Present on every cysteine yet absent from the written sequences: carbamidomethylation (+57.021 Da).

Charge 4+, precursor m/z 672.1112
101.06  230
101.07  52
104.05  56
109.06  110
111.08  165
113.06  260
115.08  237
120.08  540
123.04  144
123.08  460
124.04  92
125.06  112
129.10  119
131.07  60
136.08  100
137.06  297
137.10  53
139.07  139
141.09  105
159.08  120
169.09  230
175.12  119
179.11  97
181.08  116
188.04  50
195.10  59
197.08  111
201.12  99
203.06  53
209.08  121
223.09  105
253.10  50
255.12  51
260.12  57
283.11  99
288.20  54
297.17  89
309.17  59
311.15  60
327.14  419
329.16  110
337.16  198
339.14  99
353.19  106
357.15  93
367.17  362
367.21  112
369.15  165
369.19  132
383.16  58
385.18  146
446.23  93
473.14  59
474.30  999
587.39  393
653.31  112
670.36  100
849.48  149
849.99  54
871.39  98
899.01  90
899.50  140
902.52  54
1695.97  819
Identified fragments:
ion	m/z
y4	474.30
y15	1695.97
imm. F	120.08
y5	587.39
y16^2+ isotope	899.50
b2	159.08
y1	175.12
imm. Y	136.08
b8-H2O	871.39
y16^2+	899.01
b3	260.12
y8	902.52
y2	288.20
imm. Q	101.07
Putative peptide: TGTAYTFFTPNNIKQVSDLISVLR, probability 0.90
Modifications: none
Formula: C122H193N31O37
Explained intensity: 35%
Cleavages seen: 9 of 23
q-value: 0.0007
Order not fixed by the main ion series: T1-G2, A4-F8, P10-V16, S17-L19, S21-V22

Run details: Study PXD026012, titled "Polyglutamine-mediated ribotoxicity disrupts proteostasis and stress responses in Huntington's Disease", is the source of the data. The study's record names Homo sapiens and Mus musculus. Polysome or detergent-resistant aggregate proteins precipitated with methanol-chloroform, reduced, alkylated and trypsin digested in urea. Peptides were separated by nanoLC on a C18 EASY-Spray column and analysed by data-dependent MS/MS on a Q Exactive Plus or Orbitrap Elite. Conditions of this sample: method: HCD, Orbitrap MS/MS peak list (MaxQuant). The digesting enzyme was trypsin. Processing: isotope clusters collapsed and converted to charge 1; other peaks left as measured.